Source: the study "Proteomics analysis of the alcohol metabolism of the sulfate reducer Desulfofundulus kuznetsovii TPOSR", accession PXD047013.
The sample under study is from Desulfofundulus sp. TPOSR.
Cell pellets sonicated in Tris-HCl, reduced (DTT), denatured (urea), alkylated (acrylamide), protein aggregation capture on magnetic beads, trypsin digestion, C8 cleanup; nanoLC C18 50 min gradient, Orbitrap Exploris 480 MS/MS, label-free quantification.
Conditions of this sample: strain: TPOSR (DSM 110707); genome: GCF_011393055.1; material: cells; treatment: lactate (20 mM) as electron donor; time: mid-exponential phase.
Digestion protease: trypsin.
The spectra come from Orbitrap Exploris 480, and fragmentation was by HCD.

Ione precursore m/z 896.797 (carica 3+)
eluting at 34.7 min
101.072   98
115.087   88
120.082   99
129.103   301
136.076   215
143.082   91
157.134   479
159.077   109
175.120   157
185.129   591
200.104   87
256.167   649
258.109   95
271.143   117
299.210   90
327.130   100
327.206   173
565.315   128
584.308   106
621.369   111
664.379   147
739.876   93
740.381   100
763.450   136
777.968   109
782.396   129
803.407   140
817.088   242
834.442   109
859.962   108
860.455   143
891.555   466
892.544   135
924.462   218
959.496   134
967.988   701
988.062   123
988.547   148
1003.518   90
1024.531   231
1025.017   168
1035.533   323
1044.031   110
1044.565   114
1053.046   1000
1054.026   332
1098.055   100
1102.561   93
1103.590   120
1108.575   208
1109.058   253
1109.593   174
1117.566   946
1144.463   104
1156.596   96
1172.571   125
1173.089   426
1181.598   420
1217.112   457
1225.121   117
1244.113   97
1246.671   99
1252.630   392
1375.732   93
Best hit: ALAAQEGISELTEEHW[Dioxidation]KVVNYLR
Assignment confidence: 0.85
Other candidates: n/a
Mods: dioxidation on W16
Annotation:
101.072	immonium Q
115.087	int AA-CO
136.076	immonium Y
143.082	int AA
157.134	a2
175.120	y1
185.129	b2
200.104	int AQ
256.167	b3
258.109	int QE
271.143	int AAQ
299.210	a4
327.206	b4
565.315	y4
584.308	b6
664.379	y5
763.450	y6
803.407	y12 2+
859.962	y13 2+
891.555	y7
924.462	y14 2+
967.988	y15 2+
1024.531	y16 2+
1044.031	y17-H2O 2+
1053.046	y17 2+
1054.026	b19-NH3 2+
1108.575	y18-H2O 2+
1109.058	y18-NH3 2+
1117.566	y18 2+
1172.571	y19-H2O 2+
1173.089	y19-NH3 2+
1181.598	y19 2+
1217.112	y20 2+
1244.113	y21-NH3 2+
1246.671	y9
1252.630	y21 2+
1375.732	y10